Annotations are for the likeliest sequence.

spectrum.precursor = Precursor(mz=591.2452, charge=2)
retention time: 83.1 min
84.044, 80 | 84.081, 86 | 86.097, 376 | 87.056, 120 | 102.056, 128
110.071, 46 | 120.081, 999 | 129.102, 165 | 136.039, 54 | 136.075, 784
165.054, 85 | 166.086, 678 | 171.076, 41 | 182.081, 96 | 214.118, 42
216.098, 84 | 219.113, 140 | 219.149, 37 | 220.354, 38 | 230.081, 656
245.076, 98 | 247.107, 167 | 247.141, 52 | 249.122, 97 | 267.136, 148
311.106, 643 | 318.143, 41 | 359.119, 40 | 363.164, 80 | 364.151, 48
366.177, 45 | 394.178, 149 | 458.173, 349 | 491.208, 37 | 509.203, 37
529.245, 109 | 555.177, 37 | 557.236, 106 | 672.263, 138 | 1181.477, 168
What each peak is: 166.09 is y1 +F; 267.14 is y2 +T; 311.11 is b2 +YM[+15.9949]; 458.17 is b3 +F; 557.24 is b4 +V; 672.26 is b5 +D; 249.12 is y2-H2O; 363.16 is y3-H2O; 364.15 is y3-NH3; 247.11 is b2-CH4SO; 394.18 is b3-CH4SO; 529.25 is a4; 1181.48 is parent; 216.10 is int. NT; 245.08 is int. DE; 359.12 is int. DEN; 509.20 is int. M[+15.9949]FVD; 84.04 is imm E-H2O; 87.06 is imm N; 102.06 is imm E; 120.08 is imm F; 136.08 is imm Y
Top hit: YM[+15.9949]FVDENTF, probability 99%
Mods: oxidation on M2 | Chemical formula: C54H72N10O18S | Theoretical neutral mass: 1180.4747 Da | Share of listed intensity explained: 72% | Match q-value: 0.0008 | Neutral mass: 1180.476 Da

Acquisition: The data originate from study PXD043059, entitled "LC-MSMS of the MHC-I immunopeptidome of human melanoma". The sample is from Homo sapiens. Recorded for this sample: extract: MHC class I immunoprecipitated peptides. Prep note: protease digestion skipped. Instrument: orbitrap.